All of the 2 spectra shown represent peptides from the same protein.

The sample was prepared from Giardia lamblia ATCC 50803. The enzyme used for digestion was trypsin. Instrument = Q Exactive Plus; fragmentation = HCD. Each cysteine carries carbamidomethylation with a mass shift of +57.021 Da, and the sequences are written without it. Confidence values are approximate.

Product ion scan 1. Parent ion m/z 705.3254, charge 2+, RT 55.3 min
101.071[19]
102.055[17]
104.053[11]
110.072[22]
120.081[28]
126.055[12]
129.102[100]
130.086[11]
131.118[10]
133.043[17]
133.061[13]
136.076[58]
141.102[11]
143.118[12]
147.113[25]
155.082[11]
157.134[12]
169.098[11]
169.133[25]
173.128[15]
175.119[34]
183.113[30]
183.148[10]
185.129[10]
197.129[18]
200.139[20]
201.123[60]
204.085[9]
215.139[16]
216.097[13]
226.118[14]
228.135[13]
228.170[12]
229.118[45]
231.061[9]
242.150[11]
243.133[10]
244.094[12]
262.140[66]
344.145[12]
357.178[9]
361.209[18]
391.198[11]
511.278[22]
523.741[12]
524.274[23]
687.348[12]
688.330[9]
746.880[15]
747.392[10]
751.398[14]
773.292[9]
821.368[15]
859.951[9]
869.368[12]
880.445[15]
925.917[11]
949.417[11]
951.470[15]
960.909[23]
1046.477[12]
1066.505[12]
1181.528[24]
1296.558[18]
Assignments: 262.14 y2 +KD | 361.21 y3 +V | 524.27 y4 +Y | 751.40 y6 +NL | 880.45 y7 +E | 951.47 y8 +A | 1066.51 y9 +D | 1181.53 y10 +D | 1296.56 y11 +D | 229.12 b2 +LD | 344.15 b3 +D | 773.29 b7 | 201.12 a2 | 357.18 ENL internal | 391.20 NLY internal | 102.06 immonium E | 136.08 immonium Y
Sequence: LDDDAENLYVKD [99%]

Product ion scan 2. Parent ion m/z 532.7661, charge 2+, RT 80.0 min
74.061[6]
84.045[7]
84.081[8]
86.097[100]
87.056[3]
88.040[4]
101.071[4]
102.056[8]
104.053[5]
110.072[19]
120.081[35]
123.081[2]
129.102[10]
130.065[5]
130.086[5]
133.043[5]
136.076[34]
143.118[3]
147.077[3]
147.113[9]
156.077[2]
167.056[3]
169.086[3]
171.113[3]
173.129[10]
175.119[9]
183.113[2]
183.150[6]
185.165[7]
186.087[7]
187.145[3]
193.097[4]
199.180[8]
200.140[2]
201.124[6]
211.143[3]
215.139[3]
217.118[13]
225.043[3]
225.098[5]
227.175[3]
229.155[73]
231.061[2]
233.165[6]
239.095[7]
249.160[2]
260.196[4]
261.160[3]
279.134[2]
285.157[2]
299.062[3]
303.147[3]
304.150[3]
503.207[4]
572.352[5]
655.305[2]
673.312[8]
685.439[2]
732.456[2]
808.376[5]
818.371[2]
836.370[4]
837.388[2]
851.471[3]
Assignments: 229.16 y2 +PI | 225.10 b2 +HS | 503.21 b4 +MF | 673.31 b6 +IG | 836.37 b7 +Y | 211.14 y2-H2O | 655.31 b6-H2O | 818.37 b7-H2O | 808.38 a7 | 143.12 IG-CO internal | 171.11 IG internal | 233.17 FI-CO internal | 261.16 FI internal | 86.10 immonium L/I | 104.05 immonium M | 110.07 immonium H | 120.08 immonium F | 136.08 immonium Y
Sequence: HSMFIGYPI [90%]

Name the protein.
Heat shock protein 90 (GL50803_0098054, A0A644F9H9, Giardia intestinalis).

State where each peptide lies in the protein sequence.
HSMFIGYPI (200-208), LDDDAENLYVKD (630-641).

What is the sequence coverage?
Coverage 3% (21/704 residues).